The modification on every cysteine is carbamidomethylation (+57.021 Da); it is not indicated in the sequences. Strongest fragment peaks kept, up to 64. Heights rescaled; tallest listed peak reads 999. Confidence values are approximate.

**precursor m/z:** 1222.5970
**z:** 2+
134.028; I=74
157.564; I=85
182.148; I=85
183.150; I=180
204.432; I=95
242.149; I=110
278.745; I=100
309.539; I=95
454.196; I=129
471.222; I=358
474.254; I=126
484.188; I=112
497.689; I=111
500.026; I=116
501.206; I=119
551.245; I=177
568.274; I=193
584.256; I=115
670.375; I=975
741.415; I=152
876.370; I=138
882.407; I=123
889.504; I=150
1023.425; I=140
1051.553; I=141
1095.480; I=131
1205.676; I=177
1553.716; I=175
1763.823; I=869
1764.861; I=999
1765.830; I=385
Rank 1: LQDNPIPLDEEEYFAPVTEPK
Confidence in the match: 90%
Next best: none
Explained intensity: 53%
Protein match: SUN domain-containing ossification factor (LOC113501335, A0A7E5WC88)
Species: Trichoplusia ni
Neutral mass: 2443.179 Da
Fragment matches: 474.254 is y4, 670.375 is y6, 741.415 is y7, 1051.553 is y9, 1553.716 is y13, 1763.823 is y15, 882.407 is y15 2+, 242.149 is b2, 471.222 is b4, 568.274 is b5, 454.196 is b4-NH3, 551.245 is b5-NH3, 584.256 is int PLDEE

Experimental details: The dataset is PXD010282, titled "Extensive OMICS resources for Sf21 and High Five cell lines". Species listed for the study: Spodoptera frugiperda and Trichoplusia ni. Experimental condition: strain: High Five; material: cells; extract: tryptic peptides, high pH reversed-phase prefractionated; method: MaxQuant Andromeda peak list, HCD FTMS. The peptides come from proteins digested with trypsin. Processing: isotope clusters collapsed and converted to charge 1; other peaks left as measured.